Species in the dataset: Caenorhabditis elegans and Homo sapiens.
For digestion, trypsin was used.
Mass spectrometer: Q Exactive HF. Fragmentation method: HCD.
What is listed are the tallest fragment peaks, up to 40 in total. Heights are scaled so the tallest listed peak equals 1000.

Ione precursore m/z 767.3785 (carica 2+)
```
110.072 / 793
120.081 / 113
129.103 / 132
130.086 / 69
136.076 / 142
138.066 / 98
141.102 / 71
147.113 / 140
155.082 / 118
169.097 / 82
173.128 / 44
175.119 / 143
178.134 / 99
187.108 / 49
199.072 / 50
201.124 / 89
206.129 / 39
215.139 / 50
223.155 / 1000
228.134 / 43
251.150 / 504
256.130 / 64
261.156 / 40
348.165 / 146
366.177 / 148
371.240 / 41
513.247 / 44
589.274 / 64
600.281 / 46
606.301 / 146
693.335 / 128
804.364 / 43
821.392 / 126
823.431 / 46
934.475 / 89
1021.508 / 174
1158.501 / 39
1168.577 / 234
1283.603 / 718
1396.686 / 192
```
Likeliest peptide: HIDFSLQSPYGGGR
Conf.: 99%
Bonds covered: 9 of 13 | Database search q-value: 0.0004 | From protein: Small ribosomal subunit protein uS4 (rps-9, Q20228) | Precursor neutral mass: 1532.742 Da | Order taken from the database: P9-G13
Peaks accounted for: 110.07: immonium H, 120.08: immonium F, 136.08: immonium Y, 173.13: int SL-CO, 175.12: y1, 201.12: int SL, 223.16: a2, 251.15: b2, 348.17: b3-H2O, 366.18: b3, 513.25: b4, 589.27: y6-NH3, 600.28: b5, 606.30: y6, 693.34: y7, 804.36: y8-NH3, 821.39: y8, 934.48: y9, 1021.51: y10, 1168.58: y11, 1283.60: y12, 1396.69: y13